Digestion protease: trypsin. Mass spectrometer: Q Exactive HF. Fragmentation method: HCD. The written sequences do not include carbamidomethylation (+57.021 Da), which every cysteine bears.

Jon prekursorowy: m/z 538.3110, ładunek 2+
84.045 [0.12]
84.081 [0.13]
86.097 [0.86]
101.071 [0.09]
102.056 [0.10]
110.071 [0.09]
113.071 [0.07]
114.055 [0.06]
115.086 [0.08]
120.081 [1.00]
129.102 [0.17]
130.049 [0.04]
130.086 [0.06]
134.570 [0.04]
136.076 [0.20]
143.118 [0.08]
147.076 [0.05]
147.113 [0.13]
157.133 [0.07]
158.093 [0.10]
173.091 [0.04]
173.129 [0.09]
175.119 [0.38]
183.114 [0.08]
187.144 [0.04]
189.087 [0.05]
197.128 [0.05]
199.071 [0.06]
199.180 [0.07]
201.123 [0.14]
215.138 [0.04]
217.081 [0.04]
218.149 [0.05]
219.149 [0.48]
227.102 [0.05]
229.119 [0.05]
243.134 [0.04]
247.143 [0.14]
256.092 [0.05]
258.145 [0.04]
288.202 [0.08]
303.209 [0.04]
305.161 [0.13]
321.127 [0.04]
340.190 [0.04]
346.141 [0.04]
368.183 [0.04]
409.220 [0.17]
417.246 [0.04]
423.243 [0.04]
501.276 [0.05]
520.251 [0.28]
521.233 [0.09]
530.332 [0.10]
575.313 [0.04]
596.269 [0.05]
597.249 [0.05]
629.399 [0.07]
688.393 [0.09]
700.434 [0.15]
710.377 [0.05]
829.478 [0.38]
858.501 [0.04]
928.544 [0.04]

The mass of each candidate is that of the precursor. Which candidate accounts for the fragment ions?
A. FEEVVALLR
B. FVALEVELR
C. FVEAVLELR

FVEAVLELR, candidate C.

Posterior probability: 0.99
Fragment ions: 120.081: immonium F | 86.097: immonium L/I | 219.149: a2 | 829.478: y7 | 175.119: y1 | 700.434: y6 | 201.123: int. VE-CO | 247.143: b2 | 84.045: immonium E-H2O | 158.093: y1-NH3 | 102.056: immonium E | 530.332: y4 | 288.202: y2 | 629.399: y5 | 229.119: int. VE | 215.138: int. LE-CO | 243.134: int. LE | 928.544: y8 | 417.246: y3